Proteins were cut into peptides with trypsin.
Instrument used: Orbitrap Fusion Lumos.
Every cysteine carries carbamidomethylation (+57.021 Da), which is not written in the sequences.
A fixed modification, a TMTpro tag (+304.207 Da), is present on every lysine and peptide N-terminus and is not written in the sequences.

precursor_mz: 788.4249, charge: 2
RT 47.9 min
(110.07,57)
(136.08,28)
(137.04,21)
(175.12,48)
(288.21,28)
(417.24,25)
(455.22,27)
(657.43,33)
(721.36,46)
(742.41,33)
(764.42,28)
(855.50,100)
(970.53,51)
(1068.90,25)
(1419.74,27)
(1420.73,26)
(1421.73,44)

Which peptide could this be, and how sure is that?
WDDIPVEELR [99%]

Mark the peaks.
  855.50 y7
  970.53 y8
  175.12 y1
  721.36 b3
  742.41 y6
  288.21 y2
  455.22 PVEE internal
  417.24 y3

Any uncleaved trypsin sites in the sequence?
No missed cleavages.

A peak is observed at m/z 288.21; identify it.
m/z 288.21 = y2; the last 2 residues (LR), charge 1+.

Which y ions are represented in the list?
y1, y2, y3, y6, y7 and y8.